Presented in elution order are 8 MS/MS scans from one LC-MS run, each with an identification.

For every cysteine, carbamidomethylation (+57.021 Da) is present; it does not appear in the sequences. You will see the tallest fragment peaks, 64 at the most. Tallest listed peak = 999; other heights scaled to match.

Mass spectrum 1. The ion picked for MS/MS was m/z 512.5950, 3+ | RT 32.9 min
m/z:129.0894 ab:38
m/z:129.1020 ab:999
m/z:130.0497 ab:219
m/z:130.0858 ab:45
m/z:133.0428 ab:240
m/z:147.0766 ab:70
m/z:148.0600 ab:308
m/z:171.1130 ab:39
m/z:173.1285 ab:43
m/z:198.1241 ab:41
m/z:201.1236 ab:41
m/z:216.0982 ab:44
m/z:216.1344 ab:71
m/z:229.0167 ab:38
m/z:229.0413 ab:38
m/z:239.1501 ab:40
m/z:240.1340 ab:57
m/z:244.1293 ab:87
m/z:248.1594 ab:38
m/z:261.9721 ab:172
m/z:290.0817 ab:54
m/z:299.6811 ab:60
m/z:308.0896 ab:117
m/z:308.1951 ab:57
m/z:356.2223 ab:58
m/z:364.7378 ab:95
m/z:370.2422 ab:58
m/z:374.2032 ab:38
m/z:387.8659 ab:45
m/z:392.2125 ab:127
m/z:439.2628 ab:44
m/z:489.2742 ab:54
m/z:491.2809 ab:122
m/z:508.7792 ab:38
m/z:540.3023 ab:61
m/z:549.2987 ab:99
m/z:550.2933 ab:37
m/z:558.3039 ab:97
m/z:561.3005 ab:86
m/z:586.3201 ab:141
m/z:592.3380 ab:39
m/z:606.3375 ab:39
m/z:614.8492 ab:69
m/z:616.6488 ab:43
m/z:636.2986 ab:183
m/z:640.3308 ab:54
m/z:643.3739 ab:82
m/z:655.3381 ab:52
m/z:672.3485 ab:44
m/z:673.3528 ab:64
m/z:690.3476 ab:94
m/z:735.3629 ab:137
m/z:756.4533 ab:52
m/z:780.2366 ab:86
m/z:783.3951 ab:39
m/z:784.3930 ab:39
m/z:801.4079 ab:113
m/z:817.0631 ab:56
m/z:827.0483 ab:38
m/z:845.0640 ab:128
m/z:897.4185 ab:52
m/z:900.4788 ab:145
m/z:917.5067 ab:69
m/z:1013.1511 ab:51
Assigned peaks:
y1 +E	148.0600
y2 +C	308.0896
y5 +KSL	636.2986
y6 +V	735.3629
b3 +KQL	370.2422
b5 +SE	586.3201
b6 +S	673.3528
b7 +Q	801.4079
b8 +V	900.4788
b10++ +KS	558.3039
b11++ +L	614.8492
y1-H2O	130.0497
y2-H2O	290.0817
b2-H2O	239.1501
b2-NH3	240.1340
b4-H2O	439.2628
b6-H2O	655.3381
b7-H2O	783.3951
b7-NH3	784.3930
b10-H2O++	549.2987
b11-NH3++	606.3375
immonium C(cam)	133.0428
Sequence: KQLSESQVKSLCE, probability 99%
Bonds covered: 8 of 12 | Protein's organism: Homo sapiens

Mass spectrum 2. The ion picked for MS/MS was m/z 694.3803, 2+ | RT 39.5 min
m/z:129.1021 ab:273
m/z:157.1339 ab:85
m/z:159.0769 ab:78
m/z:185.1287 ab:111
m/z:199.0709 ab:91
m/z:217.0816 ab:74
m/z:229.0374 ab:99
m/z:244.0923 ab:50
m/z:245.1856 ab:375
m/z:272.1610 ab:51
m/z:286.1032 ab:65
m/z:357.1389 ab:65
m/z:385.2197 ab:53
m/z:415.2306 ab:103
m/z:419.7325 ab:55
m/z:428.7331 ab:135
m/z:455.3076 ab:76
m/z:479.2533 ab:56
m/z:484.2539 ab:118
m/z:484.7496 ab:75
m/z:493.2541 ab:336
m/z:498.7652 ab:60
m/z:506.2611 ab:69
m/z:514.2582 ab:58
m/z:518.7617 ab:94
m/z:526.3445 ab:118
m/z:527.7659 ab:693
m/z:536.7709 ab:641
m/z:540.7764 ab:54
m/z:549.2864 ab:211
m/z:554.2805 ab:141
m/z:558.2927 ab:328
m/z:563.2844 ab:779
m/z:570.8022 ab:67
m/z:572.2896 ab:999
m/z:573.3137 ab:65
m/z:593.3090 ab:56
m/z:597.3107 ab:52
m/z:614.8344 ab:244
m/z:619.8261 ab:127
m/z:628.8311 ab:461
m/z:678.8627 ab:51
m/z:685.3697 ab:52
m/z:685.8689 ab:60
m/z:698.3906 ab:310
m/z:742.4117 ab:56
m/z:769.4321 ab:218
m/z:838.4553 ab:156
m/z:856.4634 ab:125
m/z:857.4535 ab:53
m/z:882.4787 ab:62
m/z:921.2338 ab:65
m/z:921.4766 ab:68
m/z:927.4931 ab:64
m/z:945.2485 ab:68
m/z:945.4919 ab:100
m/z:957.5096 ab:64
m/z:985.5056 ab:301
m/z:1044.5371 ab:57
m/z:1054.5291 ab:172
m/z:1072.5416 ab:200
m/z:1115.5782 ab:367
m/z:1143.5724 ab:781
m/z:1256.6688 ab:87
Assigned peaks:
y2 +LL	245.1856
b4	455.3076
b5 +A	526.3445
b7 +GD	698.3906
b8 +A	769.4321
b8++	385.2197
b9 +S	856.4634
b9++	428.7331
b10 +E	985.5056
b10++	493.2541
b11 +S	1072.5416
b11++	536.7709
b12 +A	1143.5724
b12++	572.2896
b13 +L	1256.6688
b13++	628.8311
b9-H2O	838.4553
b9-H2O++	419.7325
b10-H2O++	484.2539
b10-NH3++	484.7496
b11-H2O	1054.5291
b11-H2O++	527.7659
b12-H2O++	563.2844
b13-H2O++	619.8261
a10	957.5096
a11	1044.5371
a12	1115.5782
parent-H2O++	685.3697
parent-NH3++	685.8689
AL-CO internal	157.1339
AS internal	159.0769
AL internal	185.1287
SE-H2O internal	199.0709
SE internal	217.0816
AGD internal	244.0923
SAL internal	272.1610
Sequence: KRAVAGDASESALL, probability 99%
Bonds covered: 9 of 13 | Protein's organism: Homo sapiens

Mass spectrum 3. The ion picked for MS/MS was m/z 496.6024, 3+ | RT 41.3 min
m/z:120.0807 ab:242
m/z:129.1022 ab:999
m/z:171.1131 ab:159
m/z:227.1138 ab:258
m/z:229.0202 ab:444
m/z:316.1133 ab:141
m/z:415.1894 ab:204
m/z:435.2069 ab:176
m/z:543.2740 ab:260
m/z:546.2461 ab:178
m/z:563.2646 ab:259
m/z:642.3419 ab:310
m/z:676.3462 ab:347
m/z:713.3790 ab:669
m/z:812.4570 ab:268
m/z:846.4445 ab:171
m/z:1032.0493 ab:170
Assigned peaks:
y2 +HA	227.1138
y4 +AH	435.2069
y5 +Q	563.2646
y6 +L	676.3462
b5	543.2740
b6 +V	642.3419
b7 +A	713.3790
AV internal	171.1131
DEA internal	316.1133
Sequence: KVDEAVAVLQAHHA, probability 99%
Bonds covered: 7 of 13 | Protein's organism: Homo sapiens

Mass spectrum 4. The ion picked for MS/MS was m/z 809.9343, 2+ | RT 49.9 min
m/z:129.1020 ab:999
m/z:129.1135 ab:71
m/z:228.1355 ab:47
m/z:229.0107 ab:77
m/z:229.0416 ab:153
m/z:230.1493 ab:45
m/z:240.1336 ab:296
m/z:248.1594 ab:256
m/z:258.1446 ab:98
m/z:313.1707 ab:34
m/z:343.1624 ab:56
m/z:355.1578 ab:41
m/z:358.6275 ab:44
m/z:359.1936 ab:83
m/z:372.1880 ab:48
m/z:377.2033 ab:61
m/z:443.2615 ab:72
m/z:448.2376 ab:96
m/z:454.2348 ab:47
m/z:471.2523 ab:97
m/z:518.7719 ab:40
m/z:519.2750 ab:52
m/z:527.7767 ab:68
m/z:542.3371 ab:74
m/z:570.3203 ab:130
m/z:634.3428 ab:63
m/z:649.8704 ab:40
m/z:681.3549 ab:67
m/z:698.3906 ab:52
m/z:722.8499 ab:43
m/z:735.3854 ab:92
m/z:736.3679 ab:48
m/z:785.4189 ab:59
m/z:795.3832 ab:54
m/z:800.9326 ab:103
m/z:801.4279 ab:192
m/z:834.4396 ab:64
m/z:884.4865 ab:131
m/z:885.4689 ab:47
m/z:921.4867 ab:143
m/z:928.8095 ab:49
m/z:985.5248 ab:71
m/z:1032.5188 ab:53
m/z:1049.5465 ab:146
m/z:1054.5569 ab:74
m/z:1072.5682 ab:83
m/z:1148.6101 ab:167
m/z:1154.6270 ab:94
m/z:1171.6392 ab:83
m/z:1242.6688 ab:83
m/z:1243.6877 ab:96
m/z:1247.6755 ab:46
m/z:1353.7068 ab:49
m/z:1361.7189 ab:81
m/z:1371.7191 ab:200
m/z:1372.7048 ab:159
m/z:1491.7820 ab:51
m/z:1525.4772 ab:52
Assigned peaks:
y2 +KT	248.1594
y3 +E	377.2033
y4 +A	448.2376
y6 +SV	634.3428
y7 +T	735.3854
y9 +SV	921.4867
y10 +Q	1049.5465
y11 +V	1148.6101
y12 +V	1247.6755
y13 +N	1361.7189
y13++	681.3549
b2 +KE	258.1446
b3 +N	372.1880
b4 +V	471.2523
b5 +V	570.3203
b6 +Q	698.3906
b7 +S	785.4189
b8 +V	884.4865
b9 +T	985.5248
b10 +S	1072.5682
b11 +V	1171.6392
b12 +A	1242.6688
b13 +E	1371.7191
y3-H2O	359.1936
y10-NH3	1032.5188
b2-H2O	240.1336
b3-NH3	355.1578
b4-NH3	454.2348
b10-H2O	1054.5569
b10-H2O++	527.7767
b11-NH3	1154.6270
b13-H2O	1353.7068
a2	230.1493
a4	443.2615
parent-H2O++	800.9326
parent-NH3++	801.4279
VQ internal	228.1355
ENV internal	343.1624
Sequence: KENVVQSVTSVAEKT, probability 99%
Bonds covered: 12 of 14 | Protein's organism: Homo sapiens

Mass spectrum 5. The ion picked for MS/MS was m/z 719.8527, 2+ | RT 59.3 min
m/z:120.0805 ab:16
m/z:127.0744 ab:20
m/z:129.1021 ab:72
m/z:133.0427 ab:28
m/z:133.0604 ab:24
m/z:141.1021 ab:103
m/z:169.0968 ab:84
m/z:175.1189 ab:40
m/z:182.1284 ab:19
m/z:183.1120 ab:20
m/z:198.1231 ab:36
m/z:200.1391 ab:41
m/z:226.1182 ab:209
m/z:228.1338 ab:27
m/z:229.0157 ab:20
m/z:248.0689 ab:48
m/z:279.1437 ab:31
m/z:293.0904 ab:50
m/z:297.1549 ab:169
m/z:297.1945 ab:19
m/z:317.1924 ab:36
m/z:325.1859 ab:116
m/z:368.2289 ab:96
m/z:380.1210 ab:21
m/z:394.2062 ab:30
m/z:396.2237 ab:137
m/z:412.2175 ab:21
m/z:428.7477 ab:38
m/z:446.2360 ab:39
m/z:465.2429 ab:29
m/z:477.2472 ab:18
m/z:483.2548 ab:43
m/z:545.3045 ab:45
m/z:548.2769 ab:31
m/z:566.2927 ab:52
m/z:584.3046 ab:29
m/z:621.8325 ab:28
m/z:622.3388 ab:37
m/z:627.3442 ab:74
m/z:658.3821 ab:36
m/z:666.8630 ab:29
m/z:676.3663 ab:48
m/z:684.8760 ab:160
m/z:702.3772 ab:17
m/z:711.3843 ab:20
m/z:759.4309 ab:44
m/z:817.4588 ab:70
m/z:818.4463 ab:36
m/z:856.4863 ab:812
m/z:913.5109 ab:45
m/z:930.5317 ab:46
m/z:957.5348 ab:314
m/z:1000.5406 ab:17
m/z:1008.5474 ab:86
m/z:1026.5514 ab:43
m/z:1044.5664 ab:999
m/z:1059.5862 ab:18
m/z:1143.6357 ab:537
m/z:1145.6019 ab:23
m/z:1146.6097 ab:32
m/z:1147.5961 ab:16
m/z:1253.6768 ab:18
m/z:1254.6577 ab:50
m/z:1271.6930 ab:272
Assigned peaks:
y1 +N	133.0604
y2 +C	293.0904
y3 +S	380.1210
b8	817.4588
b9 +I	930.5317
b10 +E	1059.5862
b11 +S	1146.6097
b9-NH3	913.5109
immonium F	120.0805
immonium C(cam)	133.0427
Sequence: KLQAFSAAIESCN, probability 90%
Bonds covered: 5 of 12 | Protein's organism: Homo sapiens

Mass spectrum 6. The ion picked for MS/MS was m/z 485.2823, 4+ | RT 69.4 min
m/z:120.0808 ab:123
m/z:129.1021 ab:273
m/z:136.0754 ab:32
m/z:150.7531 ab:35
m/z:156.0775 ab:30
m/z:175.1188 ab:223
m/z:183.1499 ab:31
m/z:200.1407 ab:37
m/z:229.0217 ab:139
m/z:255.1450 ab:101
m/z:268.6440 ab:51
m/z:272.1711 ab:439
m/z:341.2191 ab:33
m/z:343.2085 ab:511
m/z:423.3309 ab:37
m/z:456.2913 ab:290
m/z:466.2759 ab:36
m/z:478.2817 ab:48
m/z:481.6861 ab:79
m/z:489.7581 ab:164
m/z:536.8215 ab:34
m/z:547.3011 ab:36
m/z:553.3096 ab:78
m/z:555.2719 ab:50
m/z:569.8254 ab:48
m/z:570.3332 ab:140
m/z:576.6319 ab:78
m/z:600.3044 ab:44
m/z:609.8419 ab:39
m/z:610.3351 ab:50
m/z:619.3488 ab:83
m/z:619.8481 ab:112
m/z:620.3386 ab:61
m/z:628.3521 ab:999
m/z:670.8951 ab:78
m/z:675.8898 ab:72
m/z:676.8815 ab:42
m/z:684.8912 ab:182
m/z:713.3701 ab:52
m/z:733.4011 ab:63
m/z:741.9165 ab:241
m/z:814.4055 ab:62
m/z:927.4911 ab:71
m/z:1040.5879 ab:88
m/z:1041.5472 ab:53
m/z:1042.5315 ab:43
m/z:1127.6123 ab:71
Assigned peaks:
y1 +R	175.1188
y2 +P	272.1711
y3 +A	343.2085
y4 +I	456.2913
y5 +N	570.3332
y8 +EDL	927.4911
b11++	628.3521
b12++ +L	684.8912
b13++ +N	741.9165
y2-NH3	255.1450
y5-NH3	553.3096
b11-H2O++	619.3488
b12-H2O++	675.8898
b13-NH3++	733.4011
LNI internal	341.2191
b11-H2O++ isotope	619.8481
Sequence: KSLLTQLRAEDLNIAPR, probability 90%
Bonds covered: 7 of 16 | Protein's organism: Homo sapiens

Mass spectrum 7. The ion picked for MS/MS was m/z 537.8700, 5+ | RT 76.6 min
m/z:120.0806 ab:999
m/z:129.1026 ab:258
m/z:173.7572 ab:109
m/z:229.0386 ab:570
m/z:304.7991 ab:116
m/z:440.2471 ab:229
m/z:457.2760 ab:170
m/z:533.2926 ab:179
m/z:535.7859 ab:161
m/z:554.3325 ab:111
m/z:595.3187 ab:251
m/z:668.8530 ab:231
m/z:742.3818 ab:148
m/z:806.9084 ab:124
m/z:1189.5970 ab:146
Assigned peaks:
y5	533.2926
y10++	595.3187
y11++ +F	668.8530
y12++ +F	742.3818
y13++ +E	806.9084
b4	457.2760
b5 +P	554.3325
y1-H2O	129.1026
b4-NH3	440.2471
immonium F	120.0806
Sequence: KTLNPEFNEEFFYDIKHSDLAK, probability 90%
Bonds covered: 7 of 21 | Protein's organism: Homo sapiens

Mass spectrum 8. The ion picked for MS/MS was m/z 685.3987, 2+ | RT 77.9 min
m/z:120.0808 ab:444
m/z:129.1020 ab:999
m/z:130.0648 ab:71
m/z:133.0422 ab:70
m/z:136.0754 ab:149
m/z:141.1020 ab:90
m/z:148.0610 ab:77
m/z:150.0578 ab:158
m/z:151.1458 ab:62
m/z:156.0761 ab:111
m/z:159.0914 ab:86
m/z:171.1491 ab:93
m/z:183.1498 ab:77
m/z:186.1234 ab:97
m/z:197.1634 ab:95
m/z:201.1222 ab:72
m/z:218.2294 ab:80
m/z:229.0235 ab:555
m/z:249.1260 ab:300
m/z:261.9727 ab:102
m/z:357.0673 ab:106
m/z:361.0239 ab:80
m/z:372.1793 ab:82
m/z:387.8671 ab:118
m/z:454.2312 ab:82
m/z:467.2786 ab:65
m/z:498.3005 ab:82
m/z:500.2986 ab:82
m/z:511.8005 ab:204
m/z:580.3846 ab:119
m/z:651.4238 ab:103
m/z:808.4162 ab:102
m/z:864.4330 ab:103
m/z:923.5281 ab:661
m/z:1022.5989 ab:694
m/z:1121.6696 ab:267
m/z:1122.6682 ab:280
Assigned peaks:
y1 +M	150.0578
y2 +V	249.1260
b6	580.3846
b7 +A	651.4238
b10 +TGN	923.5281
b11 +V	1022.5989
b11++	511.8005
b12 +V	1121.6696
b12 isotope	1122.6682
Sequence: KLGPALATGNVVVM, probability 90%
Bonds covered: 6 of 13 | Protein's organism: Homo sapiens

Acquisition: The sample analysed here came from Homo sapiens. Recorded for this sample: material: frontal cortex; clinical group: Alzheimer's disease. The protein sample was treated with Lys-N for digestion. Spectra were recorded on Orbitrap Eclipse using HCD fragmentation.